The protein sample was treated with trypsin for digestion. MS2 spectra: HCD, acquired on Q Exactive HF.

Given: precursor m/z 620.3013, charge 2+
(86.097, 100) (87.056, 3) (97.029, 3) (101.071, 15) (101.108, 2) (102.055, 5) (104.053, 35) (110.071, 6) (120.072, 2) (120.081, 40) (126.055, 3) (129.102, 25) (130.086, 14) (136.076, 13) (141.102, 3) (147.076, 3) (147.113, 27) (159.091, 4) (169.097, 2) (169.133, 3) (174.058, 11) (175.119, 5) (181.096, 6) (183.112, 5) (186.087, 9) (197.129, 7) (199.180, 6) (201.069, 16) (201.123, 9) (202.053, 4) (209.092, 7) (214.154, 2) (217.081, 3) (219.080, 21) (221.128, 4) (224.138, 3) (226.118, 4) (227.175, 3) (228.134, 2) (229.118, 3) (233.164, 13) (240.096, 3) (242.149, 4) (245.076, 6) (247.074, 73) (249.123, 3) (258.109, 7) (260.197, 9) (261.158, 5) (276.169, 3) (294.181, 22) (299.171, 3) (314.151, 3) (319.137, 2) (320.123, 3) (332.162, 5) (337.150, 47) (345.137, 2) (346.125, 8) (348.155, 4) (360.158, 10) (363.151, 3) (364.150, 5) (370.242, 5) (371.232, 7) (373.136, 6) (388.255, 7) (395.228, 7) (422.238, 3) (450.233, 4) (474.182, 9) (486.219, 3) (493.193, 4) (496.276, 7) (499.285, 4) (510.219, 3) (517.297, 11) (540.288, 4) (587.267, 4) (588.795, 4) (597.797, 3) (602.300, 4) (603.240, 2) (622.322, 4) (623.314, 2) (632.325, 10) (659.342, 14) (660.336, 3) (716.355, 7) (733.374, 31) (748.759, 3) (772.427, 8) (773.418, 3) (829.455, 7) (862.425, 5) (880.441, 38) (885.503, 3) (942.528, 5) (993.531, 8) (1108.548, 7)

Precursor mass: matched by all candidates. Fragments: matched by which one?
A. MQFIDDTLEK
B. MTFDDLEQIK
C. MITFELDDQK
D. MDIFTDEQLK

It's D: MDIFTDEQLK. Matched fragment ions of the b and y series: 2 for A, 5 for B, 2 for C and 11 for D.

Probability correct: 99%
Matched peaks:
* 86.10 = immonium L/I
* 101.07 = immonium Q
* 101.11 = immonium K
* 102.06 = immonium E
* 104.05 = immonium M
* 120.08 = immonium F
* 129.10 = y1-H2O
* 130.09 = y1-NH3
* 147.11 = y1
* 201.12 = internal-DI-CO
* 214.15 = internal-QL-CO
* 217.08 = internal-TD
* 219.08 = a2
* 221.13 = internal-FT-CO
* 229.12 = internal-DI
* 233.16 = internal-IF-CO
* 240.10 = internal-EQ-H2O
* 242.15 = internal-QL
* 245.08 = internal-DE
* 247.07 = b2
* 249.12 = internal-FT
* 258.11 = internal-EQ
* 260.20 = y2
* 261.16 = internal-IF
* 332.16 = a3
* 346.13 = internal-TDE
* 360.16 = b3
* 364.15 = internal-FTD
* 370.24 = y3-H2O
* 371.23 = y3-NH3
* 373.14 = internal-DEQ
* 388.26 = y3
* 474.18 = internal-TDEQ
* 486.22 = internal-DEQL
* 493.19 = internal-FTDE
* 499.29 = y4-H2O
* 517.30 = y4
* 632.33 = y5
* 733.37 = y6
* 862.43 = y7-H2O
* 880.44 = y7
* 993.53 = y8
* 1108.55 = y9